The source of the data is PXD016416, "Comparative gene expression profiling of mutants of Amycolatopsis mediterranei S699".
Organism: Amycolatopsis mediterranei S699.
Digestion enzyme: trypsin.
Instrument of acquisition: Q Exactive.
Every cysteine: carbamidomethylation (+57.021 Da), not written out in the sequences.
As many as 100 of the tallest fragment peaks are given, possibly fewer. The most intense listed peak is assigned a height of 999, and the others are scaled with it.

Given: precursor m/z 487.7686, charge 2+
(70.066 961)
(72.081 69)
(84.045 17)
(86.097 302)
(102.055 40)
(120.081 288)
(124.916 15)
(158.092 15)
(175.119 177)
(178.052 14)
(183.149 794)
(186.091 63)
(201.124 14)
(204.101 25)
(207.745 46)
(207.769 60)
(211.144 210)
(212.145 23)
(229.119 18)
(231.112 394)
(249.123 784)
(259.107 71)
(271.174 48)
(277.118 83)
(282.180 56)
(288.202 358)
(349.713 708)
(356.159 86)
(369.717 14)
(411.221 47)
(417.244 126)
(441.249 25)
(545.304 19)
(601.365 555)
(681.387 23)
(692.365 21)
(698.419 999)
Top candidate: EFPIAELR (99%)
Precursor mass error: -0.7 ppm
Bond coverage: 5 of 7
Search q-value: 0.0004
Source protein: Aspartate-semialdehyde dehydrogenase (asd, A0A9R0UE36)
Residues: 28-35
Precursor neutral mass: 973.523 Da
Residues whose order the peaks leave open: E1-F2, I4-A5
Fragment ions: 70.066 is P immonium, 84.045 is E-H2O immonium, 86.097 is L/I immonium, 102.055 is a1, 120.081 is F immonium, 158.092 is y1-NH3, 175.119 is y1, 183.149 is internal PI-CO, 211.144 is internal PI, 212.145 is internal PI iso1, 249.123 is a2, 259.107 is b2-H2O, 271.174 is y2-NH3, 277.118 is b2, 282.180 is internal PIA, 288.202 is y2, 349.713 is y6++, 356.159 is b3-H2O, 411.221 is internal PIAE, 417.244 is y3, 601.365 is y5, 681.387 is y6-NH3, 698.419 is y6